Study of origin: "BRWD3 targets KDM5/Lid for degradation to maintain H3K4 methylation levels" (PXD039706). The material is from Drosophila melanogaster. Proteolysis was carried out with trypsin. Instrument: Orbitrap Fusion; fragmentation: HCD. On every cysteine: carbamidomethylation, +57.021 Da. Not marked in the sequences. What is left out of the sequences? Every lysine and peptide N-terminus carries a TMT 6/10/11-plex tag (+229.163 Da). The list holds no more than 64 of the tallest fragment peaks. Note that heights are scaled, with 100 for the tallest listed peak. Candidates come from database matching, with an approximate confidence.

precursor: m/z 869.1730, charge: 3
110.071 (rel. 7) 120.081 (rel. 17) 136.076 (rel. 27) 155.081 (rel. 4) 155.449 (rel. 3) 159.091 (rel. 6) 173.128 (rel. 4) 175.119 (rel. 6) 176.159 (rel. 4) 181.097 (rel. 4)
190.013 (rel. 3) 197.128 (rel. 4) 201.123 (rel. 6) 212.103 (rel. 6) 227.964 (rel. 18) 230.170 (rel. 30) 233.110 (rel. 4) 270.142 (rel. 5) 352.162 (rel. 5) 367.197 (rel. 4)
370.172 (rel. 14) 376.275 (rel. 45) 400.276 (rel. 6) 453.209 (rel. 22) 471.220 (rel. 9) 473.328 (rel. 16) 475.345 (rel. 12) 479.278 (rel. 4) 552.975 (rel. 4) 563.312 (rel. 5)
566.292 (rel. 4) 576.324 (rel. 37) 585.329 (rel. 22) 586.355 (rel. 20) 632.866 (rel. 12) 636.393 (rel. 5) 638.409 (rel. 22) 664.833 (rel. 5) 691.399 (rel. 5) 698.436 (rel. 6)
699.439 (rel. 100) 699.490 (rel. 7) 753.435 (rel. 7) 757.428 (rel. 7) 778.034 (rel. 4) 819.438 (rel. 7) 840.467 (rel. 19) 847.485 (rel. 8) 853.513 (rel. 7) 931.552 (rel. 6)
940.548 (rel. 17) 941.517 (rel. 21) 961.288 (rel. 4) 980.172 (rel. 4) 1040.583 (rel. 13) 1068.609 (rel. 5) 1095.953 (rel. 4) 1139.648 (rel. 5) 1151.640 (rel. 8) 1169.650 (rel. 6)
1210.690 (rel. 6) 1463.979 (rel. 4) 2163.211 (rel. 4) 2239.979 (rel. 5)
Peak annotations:
376.275	y1 +K
475.345	y2 +V
638.409	y3 +Y
753.435	y4 +D
840.467	y5 +S
941.517	y6 +T
1040.583	y7 +V
1139.648	y8 +V
1210.690	y9 +A
400.276	b2 +AV
586.355	b3 +W
699.439	b4 +L
853.513	b6 +PG
940.548	b7 +S
1068.609	b8 +Q
1169.650	b9 +T
1151.640	b9-H2O
155.081	int. PG
173.128	int. VT-CO
201.123	int. VT
370.172	int. PGSQ
471.220	int. PGSQT
136.076	immonium Y
159.091	immonium W
230.170	cleaved tag
ID: AVWLPGSQTLLAVVTSDYVK
Certainty: near certain
PTMs: only the fixed ones; Mass error: +1.5 ppm; Matched intensity: 58%; Backbone bonds with an ion: 16 of 19; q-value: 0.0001; From protein: Protein purity of essence (poe, Q9VLT5); Taxon: Drosophila melanogaster; Measured neutral mass: 2604.497 Da